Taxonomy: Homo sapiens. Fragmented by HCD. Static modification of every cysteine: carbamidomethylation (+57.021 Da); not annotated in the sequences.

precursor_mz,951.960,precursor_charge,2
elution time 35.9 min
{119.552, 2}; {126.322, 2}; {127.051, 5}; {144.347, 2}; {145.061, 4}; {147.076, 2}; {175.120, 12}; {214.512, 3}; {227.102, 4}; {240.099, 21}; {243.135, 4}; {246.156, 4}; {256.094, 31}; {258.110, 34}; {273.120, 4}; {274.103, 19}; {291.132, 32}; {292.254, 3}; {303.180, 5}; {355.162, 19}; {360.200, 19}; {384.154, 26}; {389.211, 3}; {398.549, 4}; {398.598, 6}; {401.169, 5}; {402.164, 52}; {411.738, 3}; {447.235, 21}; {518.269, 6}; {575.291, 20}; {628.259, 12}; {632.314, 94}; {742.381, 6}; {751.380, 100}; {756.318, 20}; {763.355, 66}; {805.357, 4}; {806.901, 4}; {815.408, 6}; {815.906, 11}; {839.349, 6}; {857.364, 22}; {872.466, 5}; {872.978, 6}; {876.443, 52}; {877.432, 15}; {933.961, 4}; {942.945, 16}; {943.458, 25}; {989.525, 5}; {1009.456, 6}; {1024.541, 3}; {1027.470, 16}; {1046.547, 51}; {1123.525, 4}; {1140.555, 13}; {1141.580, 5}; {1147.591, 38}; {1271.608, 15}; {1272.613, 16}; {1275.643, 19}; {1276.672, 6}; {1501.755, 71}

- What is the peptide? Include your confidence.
  * GSEQPEQTGLLMGGASGGAR	99%

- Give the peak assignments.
  y(16)^2 at 751.38, y(8) at 632.31, y(16) at 1501.76, y(9) at 763.36, b(4) at 402.16, y(10) at 876.44, y(12) at 1046.55, y(13) at 1147.59, internal EQ at 258.11, b(3)-H2O at 256.09, b(4)-H2O at 384.15, b(8) at 857.36, y(5) at 447.24, internal EQ-H2O at 240.10, y(7) at 575.29, b(7) at 756.32, y(4) at 360.20, b(3) at 274.10, internal EQP at 355.16, y(14) at 1275.64, precursor-H2O^2 at 942.95, b(10) at 1027.47, b(12) isotope at 1272.61, b(12) at 1271.61, b(11) at 1140.56, y(1) at 175.12, b(6) at 628.26, y(17)^2 isotope at 815.91, y(17)^2 at 815.41, b(8)-H2O at 839.35, y(6) at 518.27, y(16)-H2O^2 at 742.38, b(10)-H2O at 1009.46, b(2)-H2O at 127.05, y(11) at 989.53, y(3) at 303.18, internal PE at 227.10, y(17)-NH3^2 at 806.90, y(2) at 246.16, b(11)-NH3 at 1123.53, internal GGAS at 273.12, b(2) at 145.06

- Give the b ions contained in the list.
  b2, b3, b4, b6, b7, b8, b10, b11 and b12.

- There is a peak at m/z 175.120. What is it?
  The m/z 175.120 peak is y(1), meaning the last residue (R), charge 1+.

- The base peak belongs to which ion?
  For m/z 751.380, the assignment is y(16)^2: the last 16 residues (PEQTGLLMGGASGGAR), charge 2+.

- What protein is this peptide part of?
  Basal cell adhesion molecule (BCAM, P50895), residues 599 to 618.